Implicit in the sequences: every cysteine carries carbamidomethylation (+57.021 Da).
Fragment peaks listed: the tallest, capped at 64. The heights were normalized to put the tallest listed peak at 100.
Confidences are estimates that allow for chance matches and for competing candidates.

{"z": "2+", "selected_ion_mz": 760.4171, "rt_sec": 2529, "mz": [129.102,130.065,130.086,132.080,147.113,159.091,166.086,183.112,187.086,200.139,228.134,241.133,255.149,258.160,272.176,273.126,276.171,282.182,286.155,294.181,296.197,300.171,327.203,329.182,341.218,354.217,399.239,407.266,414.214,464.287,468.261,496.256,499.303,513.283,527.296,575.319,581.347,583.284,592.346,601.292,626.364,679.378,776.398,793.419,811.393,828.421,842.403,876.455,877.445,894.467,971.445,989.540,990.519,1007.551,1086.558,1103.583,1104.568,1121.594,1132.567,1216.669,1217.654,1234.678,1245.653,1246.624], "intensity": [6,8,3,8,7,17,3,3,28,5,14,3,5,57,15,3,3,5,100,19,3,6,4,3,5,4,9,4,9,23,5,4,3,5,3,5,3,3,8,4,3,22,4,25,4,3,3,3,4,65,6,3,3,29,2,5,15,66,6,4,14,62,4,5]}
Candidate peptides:
- VWLNLTNSQGLFK - almost certain, 99%
Modifications: none
Formula: C71H110N18O19
Explained intensity: 84%
Bonds covered: 11 of 12
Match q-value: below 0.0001
Source protein: T9SS C-terminal target domain-containing protein (Fjoh_2703, A5FGD6)
Organism: Flavobacterium johnsoniae
Ion assignments: y1 +K 147.11; y2 +F 294.18; y3 +L 407.27; y4 +G 464.29; y5 +Q 592.35; y6 +S 679.38; y7 +N 793.42; y8 +T 894.47; y9 +L 1007.55; y10 +N 1121.59; y11 +L 1234.68; b2 +VW 286.16; b3 +L 399.24; b4 +N 513.28; b5 +L 626.36; y1-H2O 129.10; y1-NH3 130.09; y2-H2O 276.17; y5-NH3 575.32; y7-NH3 776.40; y8-H2O 876.46; y8-NH3 877.45; y9-H2O 989.54; y9-NH3 990.52; y10-H2O 1103.58; y10-NH3 1104.57; y11-H2O 1216.67; y11-NH3 1217.65; b4-NH3 496.26; a2 258.16; internal LN-CO 200.14; internal LN 228.13; internal WL-CO 272.18; internal WL 300.17; internal NLT 329.18; internal LNL 341.22; internal WLN 414.21; internal WLNL 527.30; imm W 159.09

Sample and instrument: The sample derives from Flavobacterium johnsoniae UW101. Sample conditions: strain: UW101; extract: SDS-PAGE gel bands, trypsin digest. The digestion used trypsin. Instrument: Orbitrap Fusion Lumos.